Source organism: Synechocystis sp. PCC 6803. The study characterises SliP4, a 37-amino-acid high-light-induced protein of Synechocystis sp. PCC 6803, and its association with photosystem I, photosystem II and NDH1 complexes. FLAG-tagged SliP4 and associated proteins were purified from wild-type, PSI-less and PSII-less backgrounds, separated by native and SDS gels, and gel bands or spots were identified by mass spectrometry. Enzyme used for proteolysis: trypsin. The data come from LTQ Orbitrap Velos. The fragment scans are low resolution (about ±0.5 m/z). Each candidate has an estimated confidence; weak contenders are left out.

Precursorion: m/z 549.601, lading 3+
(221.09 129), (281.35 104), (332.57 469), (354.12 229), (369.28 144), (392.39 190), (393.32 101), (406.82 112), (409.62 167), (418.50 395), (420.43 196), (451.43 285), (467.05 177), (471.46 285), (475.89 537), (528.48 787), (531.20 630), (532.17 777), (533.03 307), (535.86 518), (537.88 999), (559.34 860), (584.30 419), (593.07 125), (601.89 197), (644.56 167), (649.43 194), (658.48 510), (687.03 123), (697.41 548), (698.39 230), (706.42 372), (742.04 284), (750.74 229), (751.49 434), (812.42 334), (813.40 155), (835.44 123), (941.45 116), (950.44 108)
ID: THTLMLDEM(ox)GGIGQK
Assignment confidence: 0.99
Next best: none in contention
Calculated mass: 1645.7804 Da | Species: Synechocystis sp.
Peak identities: b2-H2O (221.09) | y7++ (354.12) | b7++ (406.82) | y8++ (418.50) | b8++ (471.46) | y9++ (475.89) | y10++ (532.17) | b9-H2O++ (535.86) | y6 (559.34) | b5 (584.30) | b11-H2O++ (593.07) | b11++ (601.89) | b12-H2O++ (649.43) | b12++ (658.48) | b13++ (687.03) | b6 (697.41) | b6 13C (698.39) | y7 (706.42) | b14-H2O++ (742.04) | b14++ (750.74) | b7 (812.42) | b7 13C (813.40) | y8 (835.44) | b8 (941.45) | y9 (950.44)